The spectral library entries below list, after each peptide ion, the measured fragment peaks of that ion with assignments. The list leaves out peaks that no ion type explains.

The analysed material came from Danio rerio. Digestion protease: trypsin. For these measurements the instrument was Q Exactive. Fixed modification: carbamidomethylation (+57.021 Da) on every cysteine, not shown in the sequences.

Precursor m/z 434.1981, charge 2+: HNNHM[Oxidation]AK
84.081   21.5 K-NH3 immonium
110.072   100.0 H immonium
129.102   43.1 y1-H2O
130.086   15.4 y1-NH3
147.113   30.1 y1
218.150   12.8 y2
252.109   23.0 b2
301.187   6.3 y3-CH4SO
325.627   13.3 b5²⁺
365.184   5.4 y3
366.152   6.0 b3
402.199   35.1 precursor-CH4SO²⁺
475.217   7.3 a4
503.211   10.3 b4
666.329   10.8 y6-CH4SO
Certainty: high, 99%